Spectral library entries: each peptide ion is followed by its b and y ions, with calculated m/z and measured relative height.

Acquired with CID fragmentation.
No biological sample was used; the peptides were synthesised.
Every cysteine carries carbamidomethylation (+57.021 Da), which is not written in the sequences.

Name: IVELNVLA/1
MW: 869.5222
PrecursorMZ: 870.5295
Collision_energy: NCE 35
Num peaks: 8
342.202 20 b3
416.250 10 y4
455.286 20 b4
529.334 20 y5
569.329 170 b5
658.377 40 y6
668.398 999 b6
781.482 779 b7

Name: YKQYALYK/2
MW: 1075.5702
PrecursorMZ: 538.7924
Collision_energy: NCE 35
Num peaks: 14
247.652 90 y4(2+)
292.166 290 b2
310.176 70 y2
420.224 120 b3
423.260 50 y3
457.261 150 y7(2+)
494.297 60 y4
583.287 20 b4
654.325 30 b5
657.361 310 y5
767.409 140 b6
785.419 999 y6
913.514 20 y7
930.472 100 b7

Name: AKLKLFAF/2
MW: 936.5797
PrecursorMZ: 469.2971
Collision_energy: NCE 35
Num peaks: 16
166.086 509 y1
200.139 290 b2
237.123 160 y2
313.223 130 b3
351.239 70 b6(2+)
369.731 50 y6(2+)
384.192 80 y3
386.758 699 b7(2+)
433.779 290 y7(2+)
441.318 240 b4
497.276 60 y4
554.402 90 b5
625.371 290 y5
701.471 330 b6
738.455 999 y6
772.508 719 b7

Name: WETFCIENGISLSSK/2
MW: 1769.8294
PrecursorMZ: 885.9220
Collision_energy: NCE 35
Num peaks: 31
316.129 150 b2
321.177 250 y3
403.224 10 y8(2+)
417.177 150 b3
434.261 100 y4
467.746 10 y9(2+)
521.293 749 y5
564.245 50 b4
604.303 90 y11(2+)
634.377 120 y6
677.837 40 y12(2+)
691.398 370 y7
724.276 90 b5
728.361 250 y13(2+)
792.882 60 y14(2+)
805.441 579 y8
837.360 210 b6
934.484 999 y9
966.403 140 b7
1047.568 549 y10
1080.446 100 b8
1137.467 40 b9
1207.599 809 y11
1250.551 300 b10
1337.583 90 b11
1354.667 400 y12
1450.667 100 b12
1455.715 609 y13
1537.699 50 b13
1584.757 20 y14
1624.731 20 b14

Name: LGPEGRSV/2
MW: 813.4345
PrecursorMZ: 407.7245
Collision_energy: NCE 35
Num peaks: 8
171.113 20 b2
322.672 999 y6(2+)
351.182 110 y7(2+)
397.208 30 b4
418.241 80 y4
547.283 20 y5
644.336 50 y6
701.358 50 y7